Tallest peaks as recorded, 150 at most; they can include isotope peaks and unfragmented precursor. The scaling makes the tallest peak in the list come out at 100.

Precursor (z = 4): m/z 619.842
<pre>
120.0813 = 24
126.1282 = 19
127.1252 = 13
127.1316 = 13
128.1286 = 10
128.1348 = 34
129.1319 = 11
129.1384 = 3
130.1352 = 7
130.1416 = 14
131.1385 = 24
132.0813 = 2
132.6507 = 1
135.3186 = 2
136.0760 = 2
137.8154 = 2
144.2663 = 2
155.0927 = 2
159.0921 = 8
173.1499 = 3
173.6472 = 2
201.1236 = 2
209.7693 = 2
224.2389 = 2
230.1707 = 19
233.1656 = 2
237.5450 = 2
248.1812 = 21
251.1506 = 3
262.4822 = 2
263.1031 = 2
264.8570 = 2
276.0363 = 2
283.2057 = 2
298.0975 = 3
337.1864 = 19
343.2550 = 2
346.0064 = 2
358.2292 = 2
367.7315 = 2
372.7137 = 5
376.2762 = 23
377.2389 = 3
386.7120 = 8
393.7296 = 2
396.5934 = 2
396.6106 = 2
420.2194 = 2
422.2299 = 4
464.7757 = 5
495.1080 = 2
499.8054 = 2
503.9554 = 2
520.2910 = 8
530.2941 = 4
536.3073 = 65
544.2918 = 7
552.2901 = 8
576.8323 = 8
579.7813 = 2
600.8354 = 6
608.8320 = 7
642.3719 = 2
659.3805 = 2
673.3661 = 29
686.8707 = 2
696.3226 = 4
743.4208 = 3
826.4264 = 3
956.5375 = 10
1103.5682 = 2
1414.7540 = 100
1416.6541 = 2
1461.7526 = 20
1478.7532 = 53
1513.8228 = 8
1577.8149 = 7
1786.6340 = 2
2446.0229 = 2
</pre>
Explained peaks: immonium F = 120.0813, tag reporter = 126.1282, tag reporter = 127.1252, tag reporter = 127.1316, tag reporter = 128.1286, tag reporter = 128.1348, tag reporter = 129.1319, tag reporter = 129.1384, tag reporter = 130.1352, tag reporter = 130.1416, tag reporter = 131.1385, whole tag = 230.1707, int IH = 251.1506, int FD = 263.1031, int HC[Carbamidomethyl] = 298.0975, y3++ = 337.1864, b1+ = 358.2292, y1+ = 376.2762, b4++ = 386.7120, y4++ = 393.7296, b5++ = 422.2299, y6++ = 499.8054, y2+ = 536.3073, b7++ = 552.2901, b8++ = 608.8320, y3+ = 673.3661, b5-NH3+ = 826.4264, b6+ = 956.5375, b7+ = 1103.5682, b10-CH4SO+ = 1414.7540, b10+ = 1478.7532, b11-CH4SO+ = 1513.8228, b11+ = 1577.8149
Interpretation: [TMT6plex]-QRQ[Deamidated]EALM[Oxidation]LFDVLIHC[Carbamidomethyl]K[TMT6plex] - strong
PTMs: a TMT 6/10/11-plex tag on the N-terminus, deamidation on Q3, oxidation on M7, carbamidomethylation on C15 and a TMT 6/10/11-plex tag on K16
Chemical formula: C104[13C]8H184N26[15N]2O30S2
Intensity explained: 77%
Bond coverage: 12 of 15
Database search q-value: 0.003
Observed mass: 2475.339 Da

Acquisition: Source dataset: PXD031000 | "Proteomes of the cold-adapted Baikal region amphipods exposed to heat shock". Experimental condition: organism: Gammarus lacustris; material: whole body; mixed conditions: heat shock (24.6 °C, 24 h), control 6 °C before and after exposition, pooled reference. Protease used: trypsin. The spectra were recorded on Q Exactive. Peaks come from MaxQuant's processed lists, in which most multiply charged fragments are given as 1+.